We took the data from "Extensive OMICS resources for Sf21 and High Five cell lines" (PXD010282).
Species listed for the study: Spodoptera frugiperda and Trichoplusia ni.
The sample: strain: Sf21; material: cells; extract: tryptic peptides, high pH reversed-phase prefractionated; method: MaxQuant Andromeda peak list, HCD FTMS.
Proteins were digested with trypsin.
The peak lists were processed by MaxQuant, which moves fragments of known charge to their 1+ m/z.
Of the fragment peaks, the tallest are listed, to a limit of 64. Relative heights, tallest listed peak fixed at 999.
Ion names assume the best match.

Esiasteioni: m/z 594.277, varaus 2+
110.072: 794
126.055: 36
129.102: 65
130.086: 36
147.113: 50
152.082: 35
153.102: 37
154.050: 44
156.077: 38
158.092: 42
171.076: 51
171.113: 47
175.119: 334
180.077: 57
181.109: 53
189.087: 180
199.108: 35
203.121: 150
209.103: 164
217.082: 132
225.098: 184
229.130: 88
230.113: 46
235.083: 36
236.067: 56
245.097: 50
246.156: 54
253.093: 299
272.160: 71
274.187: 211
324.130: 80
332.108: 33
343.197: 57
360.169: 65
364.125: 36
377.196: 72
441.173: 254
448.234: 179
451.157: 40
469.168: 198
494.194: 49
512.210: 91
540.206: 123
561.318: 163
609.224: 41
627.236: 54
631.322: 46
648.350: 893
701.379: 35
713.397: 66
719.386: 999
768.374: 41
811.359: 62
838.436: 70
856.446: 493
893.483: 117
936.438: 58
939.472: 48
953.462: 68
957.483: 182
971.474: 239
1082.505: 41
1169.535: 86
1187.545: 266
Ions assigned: imm H 110.072, y_1-NH3 158.092, y_1 175.119, int HA-CO 181.109, a_2 189.087, int HA 209.103, b_2 217.082, int DH-CO 225.098, y_2-NH3 229.130, y_2 246.156, int DH 253.093, int ASL 272.160, int DHA 324.130, b_3 332.108, int ASLA 343.197, y_3-NH3 360.169, y_3 377.196, a_4 441.173, y_4 448.234, b_4-H2O 451.157, b_4 469.168, a_5 512.210, b_5 540.206, y_5 561.318, b_6-H2O 609.224, b_6 627.236, y_6-NH3 631.322, y_6 648.350, y_7-H2O 701.379, y_7 719.386, b_8 811.359, y_8-H2O 838.436, y_8 856.446, y_9-H2O 953.462, y_9 971.474, y_10-H2O 1082.505, precursor 1187.545
Shortlist:
* SEDHASLAMAR - secure, 99%
Modifications: none; Formula: C47H78N16O18S; Calculated mass: 1186.5401 Da; Matched intensity: 80%; Neutral mass: 1186.539 Da